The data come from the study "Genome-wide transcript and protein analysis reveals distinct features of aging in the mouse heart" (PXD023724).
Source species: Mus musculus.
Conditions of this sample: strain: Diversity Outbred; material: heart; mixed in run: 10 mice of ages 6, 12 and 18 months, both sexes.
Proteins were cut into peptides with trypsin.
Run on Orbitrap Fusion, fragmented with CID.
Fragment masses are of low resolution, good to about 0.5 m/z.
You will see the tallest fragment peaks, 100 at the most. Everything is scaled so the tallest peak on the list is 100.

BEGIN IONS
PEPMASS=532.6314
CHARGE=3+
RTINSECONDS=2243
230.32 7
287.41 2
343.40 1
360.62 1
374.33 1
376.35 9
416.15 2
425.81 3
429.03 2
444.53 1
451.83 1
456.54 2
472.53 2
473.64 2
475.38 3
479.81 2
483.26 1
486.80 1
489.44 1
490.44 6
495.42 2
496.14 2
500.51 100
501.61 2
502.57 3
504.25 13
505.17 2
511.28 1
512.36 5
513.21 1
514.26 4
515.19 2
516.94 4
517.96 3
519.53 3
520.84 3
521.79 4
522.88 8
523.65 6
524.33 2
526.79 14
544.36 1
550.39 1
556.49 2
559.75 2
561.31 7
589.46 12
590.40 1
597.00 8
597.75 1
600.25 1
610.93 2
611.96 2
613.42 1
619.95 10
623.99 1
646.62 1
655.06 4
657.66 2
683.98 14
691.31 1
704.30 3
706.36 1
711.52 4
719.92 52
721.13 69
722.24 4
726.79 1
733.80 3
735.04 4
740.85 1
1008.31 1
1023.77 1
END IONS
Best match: [+229.1629]-GSAGAPSVENVK[+229.1629] + a sodium ion in place of a proton (+21.982 Da) (site open) (confidence 40%); alternatively anything else (confidence 60%)
Precursor neutral mass: 1594.872 Da
Fragment assignments: 376.35 y1, 475.38 y2, 504.25 b9++, 512.36 y7++, 526.79 p-H2O+++, 561.31 b10++, 589.46 y3, 590.40 y3 isotope, 610.93 b11++, 611.96 y10++